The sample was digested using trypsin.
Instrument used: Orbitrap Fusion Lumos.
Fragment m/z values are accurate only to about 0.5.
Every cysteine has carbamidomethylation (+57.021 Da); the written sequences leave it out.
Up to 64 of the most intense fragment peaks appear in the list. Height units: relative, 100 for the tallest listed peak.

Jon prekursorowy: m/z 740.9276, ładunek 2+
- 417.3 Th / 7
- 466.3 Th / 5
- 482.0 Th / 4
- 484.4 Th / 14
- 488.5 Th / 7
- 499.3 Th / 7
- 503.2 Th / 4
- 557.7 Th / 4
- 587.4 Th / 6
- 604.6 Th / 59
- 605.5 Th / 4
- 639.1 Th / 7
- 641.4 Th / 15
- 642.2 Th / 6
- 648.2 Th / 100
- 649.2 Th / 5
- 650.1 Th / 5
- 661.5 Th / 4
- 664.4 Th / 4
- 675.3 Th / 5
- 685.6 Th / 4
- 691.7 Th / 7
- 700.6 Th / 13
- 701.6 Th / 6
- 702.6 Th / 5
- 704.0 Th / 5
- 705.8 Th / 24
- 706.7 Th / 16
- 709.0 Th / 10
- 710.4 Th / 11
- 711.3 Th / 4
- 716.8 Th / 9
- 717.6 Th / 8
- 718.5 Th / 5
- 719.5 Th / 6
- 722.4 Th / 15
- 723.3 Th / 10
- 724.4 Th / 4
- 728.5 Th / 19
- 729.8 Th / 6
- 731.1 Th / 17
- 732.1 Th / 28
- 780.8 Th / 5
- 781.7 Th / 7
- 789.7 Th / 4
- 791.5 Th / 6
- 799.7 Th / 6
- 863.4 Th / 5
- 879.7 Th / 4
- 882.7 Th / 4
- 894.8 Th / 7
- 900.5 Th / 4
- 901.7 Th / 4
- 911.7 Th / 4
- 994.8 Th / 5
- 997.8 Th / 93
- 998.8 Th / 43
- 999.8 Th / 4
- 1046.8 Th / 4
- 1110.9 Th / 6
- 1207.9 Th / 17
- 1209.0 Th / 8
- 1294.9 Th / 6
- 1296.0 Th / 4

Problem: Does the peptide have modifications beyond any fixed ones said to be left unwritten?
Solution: None to report.

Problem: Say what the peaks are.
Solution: 417.3 (y5) | 488.5 (y6) | 587.4 (y7) | 700.6 (y8) | 799.7 (y9) | 997.8 (y11) | 1110.9 (y12) | 1207.9 (y13) | 604.6 (y13++) | 1294.9 (y14) | 648.2 (y14++) | 484.4 (b5) | 894.8 (b9) | 882.7 (y10-H2O) | 1046.8 (b11-H2O) | 732.1 (precursor-H2O++) | 701.6 (y8 isotope) | 998.8 (y11 isotope) | 1209.0 (y13 isotope) | 1296.0 (y14 isotope)

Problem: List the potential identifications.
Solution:
1. SVSPIPTVLVAGAGGR - very high, 99%

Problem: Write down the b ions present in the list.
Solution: b5 and b9.

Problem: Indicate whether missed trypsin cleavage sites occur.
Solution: Missed sites: 0.

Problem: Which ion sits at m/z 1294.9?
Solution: m/z: 1294.9 | Ion: y14 | Description: the last 14 residues (SPIPTVLVAGAGGR), charge 1+